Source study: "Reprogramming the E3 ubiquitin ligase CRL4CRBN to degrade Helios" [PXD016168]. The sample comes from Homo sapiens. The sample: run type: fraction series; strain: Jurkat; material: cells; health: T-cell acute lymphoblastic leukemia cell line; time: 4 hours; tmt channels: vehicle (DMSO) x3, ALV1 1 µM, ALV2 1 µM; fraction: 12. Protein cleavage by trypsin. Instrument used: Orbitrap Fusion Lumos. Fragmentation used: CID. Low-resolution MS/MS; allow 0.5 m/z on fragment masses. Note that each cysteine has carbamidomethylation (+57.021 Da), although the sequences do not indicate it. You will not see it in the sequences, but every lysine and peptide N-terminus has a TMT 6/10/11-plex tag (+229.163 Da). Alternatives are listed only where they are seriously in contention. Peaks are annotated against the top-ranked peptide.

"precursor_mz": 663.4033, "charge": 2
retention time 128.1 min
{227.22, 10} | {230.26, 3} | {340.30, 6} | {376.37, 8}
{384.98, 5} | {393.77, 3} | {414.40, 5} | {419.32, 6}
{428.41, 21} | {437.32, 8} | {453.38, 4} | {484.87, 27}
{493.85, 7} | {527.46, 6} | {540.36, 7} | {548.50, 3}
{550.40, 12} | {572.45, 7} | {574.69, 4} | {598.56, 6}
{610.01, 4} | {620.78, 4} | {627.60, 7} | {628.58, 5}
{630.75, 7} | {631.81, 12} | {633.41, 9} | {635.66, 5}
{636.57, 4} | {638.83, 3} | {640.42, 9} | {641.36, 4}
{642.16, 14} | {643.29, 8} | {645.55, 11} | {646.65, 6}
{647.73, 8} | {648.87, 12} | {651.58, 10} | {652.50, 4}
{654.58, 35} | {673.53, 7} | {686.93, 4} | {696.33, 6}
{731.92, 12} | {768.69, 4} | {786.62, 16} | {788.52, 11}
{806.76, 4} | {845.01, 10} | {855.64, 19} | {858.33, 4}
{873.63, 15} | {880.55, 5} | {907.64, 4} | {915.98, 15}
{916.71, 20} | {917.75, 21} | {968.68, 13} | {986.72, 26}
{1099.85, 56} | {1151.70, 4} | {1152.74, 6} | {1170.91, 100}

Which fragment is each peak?
y2 +AH 227.22, y3 +L 340.30, y4 +L 453.38, y5 +S 540.36, b3 +TIQ 572.45, b4 +T 673.53, b5 +I 786.62, b6 +S 873.63, b7 +L 986.72, b8 +L 1099.85, b9 +A 1170.91, b5-H2O 768.69, b6-H2O 855.64, b7-H2O 968.68, b9-H2O 1152.74, a4 645.55, p-H2O 2+ 654.58

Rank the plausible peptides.
1. TIQTISLLAH (prob. 99%)

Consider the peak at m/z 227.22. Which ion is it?
Peak at m/z 227.22, assigned y2: the last 2 residues (AH), charge 1+.